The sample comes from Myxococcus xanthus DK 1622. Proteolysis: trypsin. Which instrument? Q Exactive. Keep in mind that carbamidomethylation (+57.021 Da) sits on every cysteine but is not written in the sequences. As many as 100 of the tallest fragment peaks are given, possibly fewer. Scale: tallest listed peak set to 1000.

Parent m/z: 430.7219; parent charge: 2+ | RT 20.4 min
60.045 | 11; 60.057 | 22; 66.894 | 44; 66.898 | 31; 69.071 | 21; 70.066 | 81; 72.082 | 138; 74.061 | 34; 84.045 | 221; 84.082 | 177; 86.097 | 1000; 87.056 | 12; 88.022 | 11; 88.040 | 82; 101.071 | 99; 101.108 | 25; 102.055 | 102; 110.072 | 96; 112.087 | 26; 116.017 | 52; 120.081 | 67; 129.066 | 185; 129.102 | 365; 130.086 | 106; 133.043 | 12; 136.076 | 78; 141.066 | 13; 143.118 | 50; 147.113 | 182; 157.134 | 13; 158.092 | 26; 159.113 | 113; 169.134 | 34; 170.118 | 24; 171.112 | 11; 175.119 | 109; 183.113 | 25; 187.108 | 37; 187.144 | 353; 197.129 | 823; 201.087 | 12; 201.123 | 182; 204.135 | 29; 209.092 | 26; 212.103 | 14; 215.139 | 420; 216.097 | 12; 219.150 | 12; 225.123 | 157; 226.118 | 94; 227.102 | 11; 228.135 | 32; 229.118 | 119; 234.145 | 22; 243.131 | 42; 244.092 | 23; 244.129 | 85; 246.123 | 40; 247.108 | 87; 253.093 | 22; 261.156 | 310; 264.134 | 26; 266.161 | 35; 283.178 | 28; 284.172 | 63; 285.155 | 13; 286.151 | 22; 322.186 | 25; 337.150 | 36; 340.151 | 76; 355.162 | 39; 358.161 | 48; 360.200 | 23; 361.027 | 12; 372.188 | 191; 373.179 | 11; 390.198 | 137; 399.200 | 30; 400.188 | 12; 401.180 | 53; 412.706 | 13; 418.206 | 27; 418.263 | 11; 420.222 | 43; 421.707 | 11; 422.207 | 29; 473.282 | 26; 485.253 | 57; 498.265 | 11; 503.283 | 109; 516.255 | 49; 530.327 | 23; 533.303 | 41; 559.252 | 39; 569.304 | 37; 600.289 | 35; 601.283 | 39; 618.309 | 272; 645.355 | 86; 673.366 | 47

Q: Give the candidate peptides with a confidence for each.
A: EIDLENK
Confidence in the match: 99%
Also possible: -

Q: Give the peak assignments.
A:
- 84.045: Imm-E-H2O
- 84.082: Imm-K-NH3
- 86.097: Imm-L/I
- 87.056: Imm-N
- 88.040: Imm-D
- 101.108: Imm-K
- 102.055: a1
- 129.102: y1-H2O
- 130.086: y1-NH3
- 147.113: y1
- 215.139: a2
- 225.123: b2-H2O
- 243.131: b2
- 244.129: y2-NH3
- 261.156: y2
- 340.151: b3-H2O
- 358.161: b3
- 372.188: y3-H2O
- 390.198: y3
- 422.207: parent-NH3^2
- 503.283: y4
- 600.289: b5
- 601.283: y5-NH3
- 618.309: y5

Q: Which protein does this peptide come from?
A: Chaperonin GroEL 1 (groEL1, Q1D3Y5), residues 59 to 65.